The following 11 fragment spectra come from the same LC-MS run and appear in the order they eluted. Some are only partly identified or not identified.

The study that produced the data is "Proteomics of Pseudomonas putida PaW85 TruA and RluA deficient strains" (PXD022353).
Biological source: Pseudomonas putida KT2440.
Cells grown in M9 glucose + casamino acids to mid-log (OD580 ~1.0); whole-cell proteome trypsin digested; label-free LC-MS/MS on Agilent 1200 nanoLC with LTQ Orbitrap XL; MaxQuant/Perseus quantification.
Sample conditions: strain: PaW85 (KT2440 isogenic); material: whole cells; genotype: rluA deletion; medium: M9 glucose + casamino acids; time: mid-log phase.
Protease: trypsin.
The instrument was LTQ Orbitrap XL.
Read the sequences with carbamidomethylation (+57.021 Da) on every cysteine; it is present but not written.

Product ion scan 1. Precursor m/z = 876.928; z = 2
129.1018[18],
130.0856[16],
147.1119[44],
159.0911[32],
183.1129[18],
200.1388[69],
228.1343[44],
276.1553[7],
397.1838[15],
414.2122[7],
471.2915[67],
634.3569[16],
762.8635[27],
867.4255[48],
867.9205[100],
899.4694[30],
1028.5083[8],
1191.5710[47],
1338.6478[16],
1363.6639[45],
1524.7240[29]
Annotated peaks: y1-H2O at 129.1018, y1-NH3 at 130.0856, y1 at 147.1119, Imm-W at 159.0911, a2 at 200.1388, b2 at 228.1343, b3-NH3 at 397.1838, b3 at 414.2122, y5 at 471.2915, y6 at 634.3569, y12++ at 762.8635, prec-H2O++ at 867.4255, prec-NH3++ at 867.9205, y8 at 899.4694, y9 at 1028.5083, y10 at 1191.5710, y11 at 1338.6478, y12 at 1524.7240
Interpretation: QVWFYEHQYPAGVK isolated at M+1 [confident, 99%]

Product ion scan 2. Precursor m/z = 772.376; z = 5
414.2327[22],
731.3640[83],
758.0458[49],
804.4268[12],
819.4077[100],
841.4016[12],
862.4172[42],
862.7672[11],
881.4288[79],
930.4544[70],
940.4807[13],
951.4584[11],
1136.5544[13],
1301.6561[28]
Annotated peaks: b4 at 414.2327, y6 at 731.3640, y20+++ at 758.0458, b8 at 841.4016, b9 at 940.4807, y20++ at 1136.5544
Interpretation: SVLNPESNVQFGEGGAGTFSDGKLYSQ[+0.9840]IKDPQHHGR [unlikely, 25%]; SVLNPESNVQFGEGGAGTFSDGKLYSQIKDPQHHGR isolated at M+1 [unlikely, 25%]; anything else [possible, 50%]
The 1 Da shift has two readings: isotope or deamidation.

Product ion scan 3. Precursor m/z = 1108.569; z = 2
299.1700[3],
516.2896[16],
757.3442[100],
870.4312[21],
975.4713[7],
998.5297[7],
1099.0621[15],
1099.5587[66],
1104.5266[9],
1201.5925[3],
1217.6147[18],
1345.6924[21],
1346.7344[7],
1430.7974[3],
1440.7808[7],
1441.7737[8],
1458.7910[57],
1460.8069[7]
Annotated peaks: y8 at 757.3442, y9 at 870.4312, b8 at 975.4713, y10 at 998.5297, prec-H2O++ at 1099.0621, prec-NH3++ at 1099.5587, b9 at 1104.5266, b10 at 1217.6147, b11 at 1345.6924, a12 at 1430.7974, b12-H2O at 1440.7808, b12-NH3 at 1441.7737, b12 at 1458.7910
Interpretation: QIRDEAYVEIKLPGADQAAQ isolated at M+1 [probable, 90%]

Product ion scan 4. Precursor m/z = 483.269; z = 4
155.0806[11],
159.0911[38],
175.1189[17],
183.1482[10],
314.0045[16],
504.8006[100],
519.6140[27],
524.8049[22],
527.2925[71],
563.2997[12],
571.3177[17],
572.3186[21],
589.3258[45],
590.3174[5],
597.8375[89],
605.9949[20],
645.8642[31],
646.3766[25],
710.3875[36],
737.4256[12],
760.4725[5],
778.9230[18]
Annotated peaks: y1 at 175.1189, y12+++ at 519.6140, y8++ at 524.8049, y13+++ at 563.2997, y9++ at 589.3258, y14+++ at 605.9949, y10++ at 645.8642, y11++ at 710.3875, y12++ at 778.9230
Interpretation: LKMHELEVVRLCVFR isolated at M+1 [confident, 99%]

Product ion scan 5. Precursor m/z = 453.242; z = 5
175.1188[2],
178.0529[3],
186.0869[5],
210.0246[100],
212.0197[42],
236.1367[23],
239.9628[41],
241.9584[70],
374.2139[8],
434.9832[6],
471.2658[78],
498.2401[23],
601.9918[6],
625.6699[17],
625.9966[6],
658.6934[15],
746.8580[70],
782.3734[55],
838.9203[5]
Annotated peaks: y1 at 175.1188, y4++ at 236.1367, y3 at 374.2139, y4 at 471.2658, b13+++ at 498.2401, b13++ at 746.8580, b14++ at 782.3734, b15++ at 838.9203
Interpretation: HRAEDAAEDRILDALLPQAR isolated at M+2 [probable, 90%]

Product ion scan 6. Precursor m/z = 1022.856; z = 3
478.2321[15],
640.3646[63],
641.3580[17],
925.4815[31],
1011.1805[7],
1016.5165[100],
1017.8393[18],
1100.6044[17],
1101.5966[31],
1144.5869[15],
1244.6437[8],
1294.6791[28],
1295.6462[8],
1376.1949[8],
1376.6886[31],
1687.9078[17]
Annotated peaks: b4 at 478.2321, y8 at 925.4815, y20++ at 1144.5869, y22++ at 1244.6437, y24++ at 1376.6886
Interpretation: EGKYTTVQLHIVAESEN[+0.9840]QLHDINSALR [unlikely, 25%]; EGKYTTVQ[+0.9840]LHIVAESENQLHDINSALR [unlikely, 10%]; EGKYTTVQLHIVAESENQLHDINSALR isolated at M+1 [unlikely, 10%]; EGKYTTVQLHIVAESENQ[+0.9840]LHDINSALR [unlikely, 10%]; anything else [possible, 45%]

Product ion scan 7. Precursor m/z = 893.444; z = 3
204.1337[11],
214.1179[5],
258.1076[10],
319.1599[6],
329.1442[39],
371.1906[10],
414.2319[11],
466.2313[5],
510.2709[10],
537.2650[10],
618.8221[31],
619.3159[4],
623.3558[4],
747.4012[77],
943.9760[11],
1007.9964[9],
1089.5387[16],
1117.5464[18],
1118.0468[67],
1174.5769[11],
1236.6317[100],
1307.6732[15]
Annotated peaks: y2 at 204.1337, b3 at 214.1179, internal AAD at 258.1076, y3 at 319.1599, b4 at 329.1442, internal AADL at 371.1906, y4 at 466.2313, y5 at 537.2650, y7 at 747.4012, y21++ at 1117.5464, y21++ 13C at 1118.0468
Interpretation: AAADLGYQVTVAHDACATLPLAFDGK isolated at M+3 [probable, 85%]; AAADLGYQ[+0.9840]VTVAHDACATLPLAFDGK isolated at M+2 [unlikely, 5%]
The 1 Da shift has two readings: isotope or deamidation.

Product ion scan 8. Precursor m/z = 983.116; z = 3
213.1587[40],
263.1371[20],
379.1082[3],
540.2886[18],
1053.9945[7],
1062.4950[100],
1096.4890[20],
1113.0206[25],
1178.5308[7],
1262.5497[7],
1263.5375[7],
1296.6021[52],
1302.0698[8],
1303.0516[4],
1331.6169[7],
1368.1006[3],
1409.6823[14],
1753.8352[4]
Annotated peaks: b2 at 213.1587, internal MSC at 379.1082, y19++ at 1062.4950, y9 at 1096.4890, y20++ at 1113.0206, y21++ at 1178.5308, y11 at 1296.6021, y23++ at 1302.0698, y12 at 1409.6823, y15 at 1753.8352
Interpretation: IVMSCMTPASDGTWISIDDEESKAFR isolated at M+1 [possible, 50%]; IVMSCMTPASDGTWISIEDDESKAFR isolated at M+1 [possible, 40%]
The evidence is split between these peptides.

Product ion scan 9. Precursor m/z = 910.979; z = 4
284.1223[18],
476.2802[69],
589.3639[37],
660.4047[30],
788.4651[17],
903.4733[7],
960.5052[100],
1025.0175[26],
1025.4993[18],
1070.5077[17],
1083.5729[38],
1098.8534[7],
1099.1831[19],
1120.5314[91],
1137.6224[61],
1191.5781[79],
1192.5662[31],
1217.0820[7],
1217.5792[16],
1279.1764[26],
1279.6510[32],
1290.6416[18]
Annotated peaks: internal PGE at 284.1223, y4 at 476.2802, y5 at 589.3639, y6 at 660.4047, y7 at 788.4651, y8 at 903.4733, y9 at 960.5052, b12 at 1083.5729, y10 at 1120.5314, y22++ at 1137.6224, y11 at 1191.5781, y25++ at 1279.1764, y12 at 1290.6416
Interpretation: VLAANLSTGQGAPGEILSASKDGLVVACGDQALSLTR isolated at M+1 [probable, 90%]

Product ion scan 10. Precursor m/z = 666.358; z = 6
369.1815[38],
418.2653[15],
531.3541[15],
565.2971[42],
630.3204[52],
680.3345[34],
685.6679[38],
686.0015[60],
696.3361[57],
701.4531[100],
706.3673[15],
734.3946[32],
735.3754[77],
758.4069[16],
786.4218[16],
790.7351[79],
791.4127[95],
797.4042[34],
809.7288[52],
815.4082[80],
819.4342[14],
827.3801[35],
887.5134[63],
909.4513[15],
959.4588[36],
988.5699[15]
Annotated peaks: y4 at 418.2653, y5 at 531.3541, y7 at 701.4531, b19+++ at 706.3673, b20+++ at 735.3754, y9 at 988.5699
Interpretation: DALIRDKISTGNWQPHLGNSPSLFVNAATWGLLLTGK isolated at M+2 [possible, 40%]; DALIRDKISTGN[+0.9840]WQPHLGNSPSLFVNAATWGLLLTGK isolated at M+1 [unlikely, 5%]; DALIRDKISTGNWQPHLGN[+0.9840]SPSLFVNAATWGLLLTGK isolated at M+1 [unlikely, 5%]; DALIRDKISTGNWQPHLGNSPSLFVN[+0.9840]AATWGLLLTGK isolated at M+1 [unlikely, 5%]; anything else [possible, 45%]
The 1 Da shift has two readings: isotope or deamidation.

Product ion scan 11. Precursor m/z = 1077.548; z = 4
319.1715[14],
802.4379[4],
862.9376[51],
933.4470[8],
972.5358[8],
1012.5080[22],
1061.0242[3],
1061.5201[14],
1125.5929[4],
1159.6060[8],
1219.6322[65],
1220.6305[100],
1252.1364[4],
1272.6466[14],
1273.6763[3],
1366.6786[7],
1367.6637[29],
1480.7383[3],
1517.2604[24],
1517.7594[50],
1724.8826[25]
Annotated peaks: y7 at 802.4379, y9 at 972.5358, b10 at 1012.5080, b11 at 1125.5929, y21++ at 1159.6060, y23++ at 1252.1364, b12 at 1272.6466, y28++ at 1517.7594
Interpretation: EAGIKMPEVGIFPAYEANAFATGWNRN[+0.9840]DALVAVSQGLLER isolated at M+1 [unlikely, 20%]; EAGIKMPEVGIFPAYEANAFATGWN[+0.9840]RNDALVAVSQGLLER isolated at M+1 [unlikely, 20%]; EAGIKMPEVGIFPAYEANAFATGWNRNDALVAVSQGLLER isolated at M+2 [unlikely, 15%]; EAGIKMPEVGIFPAYEAN[+0.9840]AFATGWNRNDALVAVSQGLLER isolated at M+1 [unlikely, 10%]; anything else [unlikely, 35%]
The 1 Da shift has two readings: isotope or deamidation.